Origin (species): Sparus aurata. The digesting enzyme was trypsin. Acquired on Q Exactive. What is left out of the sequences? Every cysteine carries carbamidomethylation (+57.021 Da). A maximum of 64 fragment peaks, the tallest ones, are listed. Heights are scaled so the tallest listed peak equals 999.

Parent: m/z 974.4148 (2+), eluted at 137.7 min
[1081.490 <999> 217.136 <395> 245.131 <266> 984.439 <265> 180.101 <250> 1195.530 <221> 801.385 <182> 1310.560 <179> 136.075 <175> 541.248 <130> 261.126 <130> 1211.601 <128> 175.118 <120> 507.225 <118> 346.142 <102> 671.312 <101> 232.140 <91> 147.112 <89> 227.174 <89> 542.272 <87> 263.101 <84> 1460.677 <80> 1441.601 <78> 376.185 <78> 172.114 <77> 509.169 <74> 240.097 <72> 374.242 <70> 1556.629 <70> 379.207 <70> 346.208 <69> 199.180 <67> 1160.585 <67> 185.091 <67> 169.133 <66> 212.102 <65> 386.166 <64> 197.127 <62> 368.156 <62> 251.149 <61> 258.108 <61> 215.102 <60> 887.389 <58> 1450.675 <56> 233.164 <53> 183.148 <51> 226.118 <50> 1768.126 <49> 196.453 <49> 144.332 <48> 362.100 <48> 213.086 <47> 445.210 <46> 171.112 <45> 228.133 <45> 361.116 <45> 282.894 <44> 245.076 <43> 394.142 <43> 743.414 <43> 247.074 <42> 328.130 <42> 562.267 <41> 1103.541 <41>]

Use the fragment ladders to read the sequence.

Precursor (2+) at m/z 974.4148: neutral mass 1946.815 Da.

y ions in order from the C-terminus, measured from water plus a proton (19.018):
y1 175.118: +156.100 = R
y2 232.140: +57.022 = G
y3 379.207: +147.067 = F
y4 542.272: +163.065 = Y
y5 671.312: +129.040 = E
y7 887.389: +216.077 = a mass that would fit D + T, or E + S
y8 984.439: +97.050 = P
y9 1081.490: +97.051 = P
y10 1195.530: +114.040 = N
y11 1310.560: +115.030 = D
y12 1441.601: +131.041 = M
y13 1556.629: +115.028 = D
MH+ - last y ion: 391.19 = a gap, not read here

Stepping through the b ions from the N-terminus, beginning from a proton (1.007):
b2 245.131: +244.124 = a mass that would fit F + P, or L/I + M
b4 507.225: +262.094 = a mass that would fit D + F, or M + M

Across the two ladders, b 245.131 to the complement of y 1556.629: 147.07 = F

Result: <gap 244.124>FDMDNPP<gap 216.077>EYFGR, incomplete where a mass is shown.

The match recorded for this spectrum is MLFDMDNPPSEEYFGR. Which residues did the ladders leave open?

244.124 Da is ML, whose residues add up to 244.125.
216.077 Da is SE, whose residues add up to 216.075.
Peptide mass: 1946.818 Da (calculated).

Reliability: 99%
Marked peaks: immonium Y = 136.075 | y1 = 175.118 | int(PS) = 185.091 | int(NP) = 212.102 | a2 = 217.136 | y2 = 232.140 | b2 = 245.131 | int(DM) = 247.074 | int(FD) = 263.101 | int(MDN) = 361.116 | int(DMD) = 362.100 | int(YFG) = 368.156 | int(LFD) = 376.185 | y3 = 379.207 | int(FDM) = 394.142 | b4 = 507.225 | int(FDMD) = 509.169 | y9^2 = 541.248 | y4 = 542.272 | y5 = 671.312 | y7 = 887.389 | y8 = 984.439 | y9 = 1081.490 | y10 = 1195.530 | y11 = 1310.560 | y12 = 1441.601 | y13 = 1556.629